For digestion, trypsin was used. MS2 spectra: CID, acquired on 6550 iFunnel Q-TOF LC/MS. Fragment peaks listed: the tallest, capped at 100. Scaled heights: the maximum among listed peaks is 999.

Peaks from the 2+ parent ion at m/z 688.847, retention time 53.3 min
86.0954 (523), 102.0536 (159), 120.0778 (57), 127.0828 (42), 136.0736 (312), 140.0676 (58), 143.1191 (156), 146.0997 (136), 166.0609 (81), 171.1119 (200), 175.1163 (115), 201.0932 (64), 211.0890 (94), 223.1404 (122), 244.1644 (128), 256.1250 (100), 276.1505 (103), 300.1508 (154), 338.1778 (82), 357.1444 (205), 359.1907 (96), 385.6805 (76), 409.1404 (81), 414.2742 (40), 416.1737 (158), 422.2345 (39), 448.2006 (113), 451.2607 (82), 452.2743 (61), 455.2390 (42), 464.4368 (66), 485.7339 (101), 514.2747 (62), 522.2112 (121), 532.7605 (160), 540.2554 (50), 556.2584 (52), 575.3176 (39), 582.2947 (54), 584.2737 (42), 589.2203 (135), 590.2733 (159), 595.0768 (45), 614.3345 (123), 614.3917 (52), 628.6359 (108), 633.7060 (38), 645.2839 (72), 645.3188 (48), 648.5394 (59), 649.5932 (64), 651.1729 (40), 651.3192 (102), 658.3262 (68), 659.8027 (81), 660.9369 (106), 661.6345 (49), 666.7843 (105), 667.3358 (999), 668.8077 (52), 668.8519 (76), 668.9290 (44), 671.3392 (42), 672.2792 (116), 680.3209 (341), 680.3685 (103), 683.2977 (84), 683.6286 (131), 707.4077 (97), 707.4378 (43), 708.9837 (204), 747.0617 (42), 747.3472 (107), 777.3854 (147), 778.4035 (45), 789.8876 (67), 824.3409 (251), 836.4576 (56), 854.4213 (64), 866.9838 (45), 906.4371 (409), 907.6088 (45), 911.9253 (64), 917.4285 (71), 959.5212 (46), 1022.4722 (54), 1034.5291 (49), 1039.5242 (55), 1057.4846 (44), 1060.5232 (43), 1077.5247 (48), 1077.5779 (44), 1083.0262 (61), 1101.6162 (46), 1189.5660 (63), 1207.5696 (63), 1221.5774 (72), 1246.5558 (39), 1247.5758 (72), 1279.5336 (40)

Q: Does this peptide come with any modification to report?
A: Yes, this peptide has carbamylation on K4.

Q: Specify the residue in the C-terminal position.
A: R = arginine.

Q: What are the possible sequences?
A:
* LGEK[+43.0058]EYYLYR	90%

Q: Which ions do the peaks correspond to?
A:
imm L/I: 86.10
imm E: 102.05
imm Y: 136.07
a2: 143.12
b2: 171.11
y1: 175.12
b3: 300.15
y2: 338.18
y3: 451.26
b5-H2O: 582.29
y4: 614.33
precursor-NH3++: 680.32
y5: 777.39
y6: 906.44
b8-NH3: 1022.47
b8: 1039.52
y7-NH3: 1060.52
y7: 1077.52
y8-NH3: 1189.57
y9-NH3: 1246.56

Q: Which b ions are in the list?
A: b2, b3 and b8.